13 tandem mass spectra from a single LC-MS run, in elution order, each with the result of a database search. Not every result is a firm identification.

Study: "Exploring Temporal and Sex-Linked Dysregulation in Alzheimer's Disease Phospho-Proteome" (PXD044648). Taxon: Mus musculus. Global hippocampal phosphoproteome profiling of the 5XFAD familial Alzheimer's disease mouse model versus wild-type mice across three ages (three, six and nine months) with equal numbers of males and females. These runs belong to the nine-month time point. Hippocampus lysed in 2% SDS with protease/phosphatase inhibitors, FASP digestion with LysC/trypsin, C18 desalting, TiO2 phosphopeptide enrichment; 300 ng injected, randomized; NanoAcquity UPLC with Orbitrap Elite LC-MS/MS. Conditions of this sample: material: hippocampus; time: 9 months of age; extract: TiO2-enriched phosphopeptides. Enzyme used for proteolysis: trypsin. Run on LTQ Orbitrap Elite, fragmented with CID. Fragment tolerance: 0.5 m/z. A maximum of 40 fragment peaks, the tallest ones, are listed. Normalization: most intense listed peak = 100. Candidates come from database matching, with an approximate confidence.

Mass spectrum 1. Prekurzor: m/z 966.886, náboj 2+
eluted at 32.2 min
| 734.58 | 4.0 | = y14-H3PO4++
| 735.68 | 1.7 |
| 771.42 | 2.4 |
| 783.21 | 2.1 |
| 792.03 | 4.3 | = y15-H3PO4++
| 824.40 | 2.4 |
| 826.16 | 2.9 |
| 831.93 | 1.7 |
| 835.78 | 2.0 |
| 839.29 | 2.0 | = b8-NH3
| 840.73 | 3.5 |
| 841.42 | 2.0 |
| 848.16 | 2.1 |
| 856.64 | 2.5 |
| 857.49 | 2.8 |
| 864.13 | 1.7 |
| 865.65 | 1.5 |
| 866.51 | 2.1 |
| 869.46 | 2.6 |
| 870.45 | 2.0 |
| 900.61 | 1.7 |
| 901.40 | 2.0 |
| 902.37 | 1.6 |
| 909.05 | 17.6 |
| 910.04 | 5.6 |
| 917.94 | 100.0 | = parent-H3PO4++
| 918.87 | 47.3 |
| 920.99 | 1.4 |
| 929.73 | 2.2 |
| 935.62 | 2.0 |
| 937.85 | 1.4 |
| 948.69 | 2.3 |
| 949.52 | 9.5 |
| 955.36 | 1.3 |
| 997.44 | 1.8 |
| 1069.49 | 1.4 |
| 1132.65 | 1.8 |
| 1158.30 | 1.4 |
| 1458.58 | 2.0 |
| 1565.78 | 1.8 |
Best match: HDDGTQSDS(+79.97)ENAGAHRR, probability 0.55 / HDDGTQS(+79.97)DSENAGAHRR, probability 0.35
The peaks do not settle the modification site.
Taxon: Mus musculus

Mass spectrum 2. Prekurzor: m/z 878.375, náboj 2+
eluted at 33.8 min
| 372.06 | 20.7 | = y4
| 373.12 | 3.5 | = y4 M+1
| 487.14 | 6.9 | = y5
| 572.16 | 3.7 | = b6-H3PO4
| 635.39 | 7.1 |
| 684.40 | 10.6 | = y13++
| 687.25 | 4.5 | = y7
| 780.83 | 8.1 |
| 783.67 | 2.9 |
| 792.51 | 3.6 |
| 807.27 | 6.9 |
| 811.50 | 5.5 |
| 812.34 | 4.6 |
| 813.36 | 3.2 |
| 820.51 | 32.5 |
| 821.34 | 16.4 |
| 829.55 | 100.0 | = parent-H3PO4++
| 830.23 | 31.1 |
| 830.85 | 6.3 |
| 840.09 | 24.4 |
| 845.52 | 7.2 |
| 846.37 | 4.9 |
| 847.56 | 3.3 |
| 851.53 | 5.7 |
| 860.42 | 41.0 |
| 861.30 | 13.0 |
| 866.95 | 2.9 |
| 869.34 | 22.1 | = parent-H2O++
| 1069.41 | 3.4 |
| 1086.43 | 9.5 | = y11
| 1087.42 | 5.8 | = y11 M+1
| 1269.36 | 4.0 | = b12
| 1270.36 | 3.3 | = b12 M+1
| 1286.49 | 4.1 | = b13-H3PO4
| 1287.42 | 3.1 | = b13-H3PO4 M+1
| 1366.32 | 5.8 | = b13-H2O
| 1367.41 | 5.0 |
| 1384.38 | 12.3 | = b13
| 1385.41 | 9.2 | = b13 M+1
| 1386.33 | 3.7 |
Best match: ATTDNS(+79.97)PSSKAEDGPAK, probability 0.80

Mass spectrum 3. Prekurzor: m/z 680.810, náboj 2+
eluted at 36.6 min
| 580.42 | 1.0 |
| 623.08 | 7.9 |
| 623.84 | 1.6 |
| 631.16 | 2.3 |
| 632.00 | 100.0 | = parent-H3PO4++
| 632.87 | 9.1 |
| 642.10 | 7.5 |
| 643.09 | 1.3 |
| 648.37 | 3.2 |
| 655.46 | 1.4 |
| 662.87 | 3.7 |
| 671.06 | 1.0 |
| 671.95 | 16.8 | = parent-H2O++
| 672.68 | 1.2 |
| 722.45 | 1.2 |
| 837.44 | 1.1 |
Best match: RTVS(+79.97)DNSLSSSK, probability 0.50 / RT(+79.97)VSDNSLSSSK, probability 0.30
The peaks do not settle the modification site.

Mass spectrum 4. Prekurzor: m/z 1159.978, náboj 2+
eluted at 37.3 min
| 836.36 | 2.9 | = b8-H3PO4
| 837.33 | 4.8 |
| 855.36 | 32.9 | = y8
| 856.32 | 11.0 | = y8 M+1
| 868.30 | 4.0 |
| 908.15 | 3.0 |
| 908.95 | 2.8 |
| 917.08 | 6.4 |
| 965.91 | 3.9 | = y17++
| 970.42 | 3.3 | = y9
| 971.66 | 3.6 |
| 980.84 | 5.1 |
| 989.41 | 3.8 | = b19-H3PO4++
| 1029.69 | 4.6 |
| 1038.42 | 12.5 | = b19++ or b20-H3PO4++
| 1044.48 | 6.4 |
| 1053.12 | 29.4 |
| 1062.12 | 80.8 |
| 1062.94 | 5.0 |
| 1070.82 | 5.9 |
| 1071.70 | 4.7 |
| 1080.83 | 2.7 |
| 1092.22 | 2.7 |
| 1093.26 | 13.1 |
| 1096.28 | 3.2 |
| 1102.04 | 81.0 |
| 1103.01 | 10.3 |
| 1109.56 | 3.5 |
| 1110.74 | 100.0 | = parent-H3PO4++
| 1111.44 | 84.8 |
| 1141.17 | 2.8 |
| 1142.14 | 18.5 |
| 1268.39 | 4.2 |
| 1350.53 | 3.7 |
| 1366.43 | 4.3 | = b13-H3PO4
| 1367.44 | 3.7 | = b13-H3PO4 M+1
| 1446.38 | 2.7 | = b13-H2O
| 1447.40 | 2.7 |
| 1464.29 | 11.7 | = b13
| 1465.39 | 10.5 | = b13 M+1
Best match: ATTDNS(+79.97)PS(+79.97)SKAEDGPAKEEPK, probability 0.50 / ATTDNS(+79.97)PSS(+79.97)KAEDGPAKEEPK, probability 0.35
The peaks do not settle the modification site.
Taxon: Mus musculus

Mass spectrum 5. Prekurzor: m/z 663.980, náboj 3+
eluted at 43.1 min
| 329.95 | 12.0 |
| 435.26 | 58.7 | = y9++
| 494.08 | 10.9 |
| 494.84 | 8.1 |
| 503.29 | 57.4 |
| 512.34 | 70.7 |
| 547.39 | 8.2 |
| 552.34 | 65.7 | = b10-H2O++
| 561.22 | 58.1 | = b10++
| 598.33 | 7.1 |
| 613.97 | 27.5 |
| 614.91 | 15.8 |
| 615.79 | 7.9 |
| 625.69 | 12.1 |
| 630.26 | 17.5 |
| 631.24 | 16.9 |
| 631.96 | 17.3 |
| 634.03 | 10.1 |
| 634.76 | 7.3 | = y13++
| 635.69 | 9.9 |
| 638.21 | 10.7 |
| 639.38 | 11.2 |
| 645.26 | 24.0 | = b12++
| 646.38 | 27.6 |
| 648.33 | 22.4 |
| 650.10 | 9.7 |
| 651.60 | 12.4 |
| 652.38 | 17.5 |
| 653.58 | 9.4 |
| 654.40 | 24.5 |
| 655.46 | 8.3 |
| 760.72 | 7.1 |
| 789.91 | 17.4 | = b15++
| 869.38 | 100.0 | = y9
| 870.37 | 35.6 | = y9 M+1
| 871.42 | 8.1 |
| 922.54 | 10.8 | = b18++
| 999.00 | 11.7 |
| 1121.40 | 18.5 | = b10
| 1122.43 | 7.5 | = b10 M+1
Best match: RSSQPS(+79.97)PTTVPASDSPPAK, probability 0.75 / RSSQPSPT(+79.97)TVPASDSPPAK, probability 0.10
The peaks do not settle the modification site.

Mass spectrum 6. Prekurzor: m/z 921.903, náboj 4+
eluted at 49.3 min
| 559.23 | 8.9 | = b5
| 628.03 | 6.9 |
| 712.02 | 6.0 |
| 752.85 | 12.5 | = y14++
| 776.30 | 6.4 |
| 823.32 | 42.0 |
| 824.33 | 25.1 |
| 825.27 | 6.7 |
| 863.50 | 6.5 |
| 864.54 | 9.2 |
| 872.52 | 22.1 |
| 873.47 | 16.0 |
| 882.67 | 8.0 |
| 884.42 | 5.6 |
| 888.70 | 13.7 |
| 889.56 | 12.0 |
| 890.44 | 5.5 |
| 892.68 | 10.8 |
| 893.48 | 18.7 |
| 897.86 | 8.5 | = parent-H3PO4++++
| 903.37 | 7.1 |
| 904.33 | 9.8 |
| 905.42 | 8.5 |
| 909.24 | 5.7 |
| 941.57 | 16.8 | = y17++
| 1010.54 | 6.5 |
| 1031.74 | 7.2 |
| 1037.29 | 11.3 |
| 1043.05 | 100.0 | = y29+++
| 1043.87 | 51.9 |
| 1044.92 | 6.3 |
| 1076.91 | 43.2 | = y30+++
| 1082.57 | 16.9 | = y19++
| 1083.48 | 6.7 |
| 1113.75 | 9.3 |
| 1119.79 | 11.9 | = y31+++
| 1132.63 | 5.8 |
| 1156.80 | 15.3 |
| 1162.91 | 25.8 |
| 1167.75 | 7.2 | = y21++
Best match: AQEETPQQPEAAAAVTT(+79.97)PVT(+79.97)PAGHSHPETNSNEK, probability 0.35 / AQEET(+79.97)PQQPEAAAAVTTPVT(+79.97)PAGHSHPETNSNEK, probability 0.20 / AQEETPQQPEAAAAVT(+79.97)TPVT(+79.97)PAGHSHPETNSNEK, probability 0.10 / AQEET(+79.97)PQQPEAAAAVTT(+79.97)PVTPAGHSHPETNSNEK, probability 0.10
The peaks do not settle the modification site.

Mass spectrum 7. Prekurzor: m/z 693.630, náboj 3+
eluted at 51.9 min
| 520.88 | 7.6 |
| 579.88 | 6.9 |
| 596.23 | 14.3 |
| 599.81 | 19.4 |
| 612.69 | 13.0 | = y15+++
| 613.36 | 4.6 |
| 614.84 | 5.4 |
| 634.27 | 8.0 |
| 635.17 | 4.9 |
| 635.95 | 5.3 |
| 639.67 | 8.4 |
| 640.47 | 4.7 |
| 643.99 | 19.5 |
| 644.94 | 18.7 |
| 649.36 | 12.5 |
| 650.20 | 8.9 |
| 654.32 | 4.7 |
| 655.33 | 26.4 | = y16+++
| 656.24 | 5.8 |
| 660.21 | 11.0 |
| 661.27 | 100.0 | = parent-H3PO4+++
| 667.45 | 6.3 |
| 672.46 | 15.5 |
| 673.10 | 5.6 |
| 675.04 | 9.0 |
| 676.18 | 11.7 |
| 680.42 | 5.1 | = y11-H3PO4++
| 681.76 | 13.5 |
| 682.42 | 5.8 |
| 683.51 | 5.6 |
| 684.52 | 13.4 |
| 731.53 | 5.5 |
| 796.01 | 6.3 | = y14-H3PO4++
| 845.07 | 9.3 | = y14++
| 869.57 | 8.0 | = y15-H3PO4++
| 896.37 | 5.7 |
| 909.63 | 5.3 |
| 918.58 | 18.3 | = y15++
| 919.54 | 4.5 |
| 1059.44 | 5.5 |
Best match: DQFGSSHS(+79.97)LPEVQQHM(+15.99)R, probability 0.65 / DQFGS(+79.97)SHSLPEVQQHM(+15.99)R, probability 0.15 / DQFGSS(+79.97)HSLPEVQQHM(+15.99)R, probability 0.10
The peaks do not settle the modification site.
Taxon: Mus musculus

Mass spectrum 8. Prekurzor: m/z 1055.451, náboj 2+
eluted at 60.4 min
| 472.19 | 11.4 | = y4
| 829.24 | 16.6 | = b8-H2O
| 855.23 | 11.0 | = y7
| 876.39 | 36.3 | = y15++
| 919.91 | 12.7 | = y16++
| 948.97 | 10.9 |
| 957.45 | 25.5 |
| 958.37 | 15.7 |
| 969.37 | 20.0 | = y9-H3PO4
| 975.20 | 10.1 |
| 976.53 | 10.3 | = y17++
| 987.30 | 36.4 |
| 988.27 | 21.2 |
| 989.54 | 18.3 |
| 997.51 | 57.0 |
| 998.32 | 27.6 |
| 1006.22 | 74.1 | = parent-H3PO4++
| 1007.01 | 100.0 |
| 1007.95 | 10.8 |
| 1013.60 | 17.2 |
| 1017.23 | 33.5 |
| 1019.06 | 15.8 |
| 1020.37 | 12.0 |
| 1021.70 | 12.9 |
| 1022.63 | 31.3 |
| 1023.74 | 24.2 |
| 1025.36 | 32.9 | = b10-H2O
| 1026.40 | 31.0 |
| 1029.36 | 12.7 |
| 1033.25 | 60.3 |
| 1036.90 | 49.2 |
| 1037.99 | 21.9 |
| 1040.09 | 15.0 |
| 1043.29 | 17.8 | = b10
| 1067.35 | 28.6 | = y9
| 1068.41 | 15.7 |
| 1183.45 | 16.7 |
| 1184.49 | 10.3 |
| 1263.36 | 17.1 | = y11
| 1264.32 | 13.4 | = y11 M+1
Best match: ASLSPM(+15.99)DEPVPDSES(+79.97)PVEK, probability 0.80 / ASLSPM(+15.99)DEPVPDS(+79.97)ESPVEK, probability 0.15
The peaks do not settle the modification site.
Taxon: Mus musculus

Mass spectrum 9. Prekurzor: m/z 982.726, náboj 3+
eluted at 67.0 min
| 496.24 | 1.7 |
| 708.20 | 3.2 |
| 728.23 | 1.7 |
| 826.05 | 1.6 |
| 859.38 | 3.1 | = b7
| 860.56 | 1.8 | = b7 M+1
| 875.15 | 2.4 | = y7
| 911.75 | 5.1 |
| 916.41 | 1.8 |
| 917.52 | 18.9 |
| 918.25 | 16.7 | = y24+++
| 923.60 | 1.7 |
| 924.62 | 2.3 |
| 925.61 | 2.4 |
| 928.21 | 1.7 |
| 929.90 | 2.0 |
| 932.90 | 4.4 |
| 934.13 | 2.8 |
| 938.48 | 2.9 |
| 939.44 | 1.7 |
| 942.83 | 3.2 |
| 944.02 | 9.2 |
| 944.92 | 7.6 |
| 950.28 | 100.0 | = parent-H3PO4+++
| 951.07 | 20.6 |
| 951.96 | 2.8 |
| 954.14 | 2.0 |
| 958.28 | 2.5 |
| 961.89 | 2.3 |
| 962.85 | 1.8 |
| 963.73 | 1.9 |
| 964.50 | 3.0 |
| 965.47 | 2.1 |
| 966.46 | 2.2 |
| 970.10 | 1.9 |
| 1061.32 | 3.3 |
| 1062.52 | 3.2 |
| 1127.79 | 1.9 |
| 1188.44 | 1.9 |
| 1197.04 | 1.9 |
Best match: HGYQLEMGS(+79.97)DVDTETEGAAS(+79.97)PDHALR, probability 0.70 / HGYQLEMGSDVDTET(+79.97)EGAAS(+79.97)PDHALR, probability 0.10 / HGYQLEMGSDVDT(+79.97)ETEGAAS(+79.97)PDHALR, probability 0.05
The peaks do not settle the modification site.
Taxon: Mus musculus

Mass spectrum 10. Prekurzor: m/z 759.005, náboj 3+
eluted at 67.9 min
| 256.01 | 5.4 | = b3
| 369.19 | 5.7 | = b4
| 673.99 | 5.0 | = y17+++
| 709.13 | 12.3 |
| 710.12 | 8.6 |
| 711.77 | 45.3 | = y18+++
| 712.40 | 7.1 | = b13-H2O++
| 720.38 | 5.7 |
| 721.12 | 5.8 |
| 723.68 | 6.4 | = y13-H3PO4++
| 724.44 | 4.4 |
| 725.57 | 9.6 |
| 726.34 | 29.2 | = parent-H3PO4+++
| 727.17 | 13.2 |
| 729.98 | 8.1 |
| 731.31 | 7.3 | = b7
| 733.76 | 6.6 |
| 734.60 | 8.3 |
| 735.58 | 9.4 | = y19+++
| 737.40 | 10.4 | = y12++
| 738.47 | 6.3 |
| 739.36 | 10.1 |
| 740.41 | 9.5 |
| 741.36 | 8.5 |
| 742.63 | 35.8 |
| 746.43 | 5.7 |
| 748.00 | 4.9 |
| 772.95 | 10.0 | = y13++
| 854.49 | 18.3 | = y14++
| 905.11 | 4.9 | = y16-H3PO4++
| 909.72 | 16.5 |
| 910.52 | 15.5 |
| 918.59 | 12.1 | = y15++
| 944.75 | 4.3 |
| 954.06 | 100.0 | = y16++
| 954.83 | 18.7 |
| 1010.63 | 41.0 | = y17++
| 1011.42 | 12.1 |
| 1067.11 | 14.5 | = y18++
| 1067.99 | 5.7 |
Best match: AALLAQYADVT(+79.97)DEEDEADKK, probability 0.75 / AALLAQY(+79.97)ADVTDEEDEADKK, probability 0.10
The peaks do not settle the modification site.
Taxon: Mus musculus

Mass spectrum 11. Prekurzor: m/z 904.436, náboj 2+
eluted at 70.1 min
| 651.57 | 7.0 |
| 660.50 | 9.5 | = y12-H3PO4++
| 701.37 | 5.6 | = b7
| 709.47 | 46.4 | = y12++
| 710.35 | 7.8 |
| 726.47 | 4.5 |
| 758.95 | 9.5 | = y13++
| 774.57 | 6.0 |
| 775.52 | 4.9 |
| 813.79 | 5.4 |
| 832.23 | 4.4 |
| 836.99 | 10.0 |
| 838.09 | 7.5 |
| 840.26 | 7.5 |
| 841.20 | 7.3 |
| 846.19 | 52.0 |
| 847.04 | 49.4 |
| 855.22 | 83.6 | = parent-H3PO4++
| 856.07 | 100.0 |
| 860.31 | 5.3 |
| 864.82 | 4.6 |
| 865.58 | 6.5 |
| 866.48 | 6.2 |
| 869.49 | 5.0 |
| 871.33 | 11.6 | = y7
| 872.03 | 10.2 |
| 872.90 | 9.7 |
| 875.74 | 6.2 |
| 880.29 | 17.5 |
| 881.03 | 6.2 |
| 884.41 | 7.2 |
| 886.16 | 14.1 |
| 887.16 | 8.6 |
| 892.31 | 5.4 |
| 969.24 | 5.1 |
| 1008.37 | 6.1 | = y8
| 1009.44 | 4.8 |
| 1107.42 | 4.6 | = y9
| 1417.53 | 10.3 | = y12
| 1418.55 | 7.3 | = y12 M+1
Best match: SGFVPNVVHS(+79.97)SEEVIK, probability 0.60 / SGFVPNVVHSS(+79.97)EEVIK, probability 0.40
The peaks do not settle the modification site.
Taxon: Mus musculus

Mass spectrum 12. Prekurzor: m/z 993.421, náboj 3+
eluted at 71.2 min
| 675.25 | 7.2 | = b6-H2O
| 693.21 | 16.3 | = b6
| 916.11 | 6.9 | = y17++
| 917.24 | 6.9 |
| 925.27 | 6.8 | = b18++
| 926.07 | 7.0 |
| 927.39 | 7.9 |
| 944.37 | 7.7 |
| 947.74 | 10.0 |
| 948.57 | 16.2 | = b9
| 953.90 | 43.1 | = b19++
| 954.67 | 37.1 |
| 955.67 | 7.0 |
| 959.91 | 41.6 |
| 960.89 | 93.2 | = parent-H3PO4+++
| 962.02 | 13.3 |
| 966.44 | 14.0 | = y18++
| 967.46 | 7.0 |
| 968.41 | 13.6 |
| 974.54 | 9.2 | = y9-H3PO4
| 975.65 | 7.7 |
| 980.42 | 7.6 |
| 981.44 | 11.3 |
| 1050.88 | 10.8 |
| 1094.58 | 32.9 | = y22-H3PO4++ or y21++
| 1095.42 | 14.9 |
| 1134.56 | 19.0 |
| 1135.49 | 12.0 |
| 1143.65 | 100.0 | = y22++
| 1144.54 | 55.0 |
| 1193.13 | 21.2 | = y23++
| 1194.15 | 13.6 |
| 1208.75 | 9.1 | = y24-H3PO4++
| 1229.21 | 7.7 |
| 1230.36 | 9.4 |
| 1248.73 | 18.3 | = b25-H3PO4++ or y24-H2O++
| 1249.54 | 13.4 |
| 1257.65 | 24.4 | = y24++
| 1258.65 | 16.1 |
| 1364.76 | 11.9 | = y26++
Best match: YSDVEVPASVTGHSFASDGDSGTC(+57.02)S(+79.97)PLR, probability 0.70 / YSDVEVPASVTGHSFASDGDS(+79.97)GTC(+57.02)SPLR, probability 0.10 / YSDVEVPASVTGHSFASDGDSGT(+79.97)C(+57.02)SPLR, probability 0.05
The peaks do not settle the modification site.
Taxon: Mus musculus

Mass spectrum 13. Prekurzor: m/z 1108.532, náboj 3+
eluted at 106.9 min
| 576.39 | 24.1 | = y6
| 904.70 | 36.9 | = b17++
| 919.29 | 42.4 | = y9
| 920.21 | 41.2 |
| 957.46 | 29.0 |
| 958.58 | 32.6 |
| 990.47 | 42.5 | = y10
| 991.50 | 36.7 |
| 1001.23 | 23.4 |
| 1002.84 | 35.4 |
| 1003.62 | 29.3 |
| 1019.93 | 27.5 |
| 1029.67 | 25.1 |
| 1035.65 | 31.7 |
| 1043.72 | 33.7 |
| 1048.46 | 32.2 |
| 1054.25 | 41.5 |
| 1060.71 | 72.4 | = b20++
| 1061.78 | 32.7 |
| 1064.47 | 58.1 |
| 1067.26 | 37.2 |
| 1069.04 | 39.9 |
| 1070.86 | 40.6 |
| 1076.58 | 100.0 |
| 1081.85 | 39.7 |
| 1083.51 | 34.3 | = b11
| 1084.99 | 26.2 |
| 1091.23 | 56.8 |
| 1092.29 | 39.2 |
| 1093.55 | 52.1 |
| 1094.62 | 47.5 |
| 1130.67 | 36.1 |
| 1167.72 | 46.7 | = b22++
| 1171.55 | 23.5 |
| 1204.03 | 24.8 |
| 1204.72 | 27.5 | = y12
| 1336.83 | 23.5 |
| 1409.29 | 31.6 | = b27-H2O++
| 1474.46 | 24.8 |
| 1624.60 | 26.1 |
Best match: HLSNVSSTGSIDMVDS(+79.97)PQLATLADEVSASLAK, probability 0.40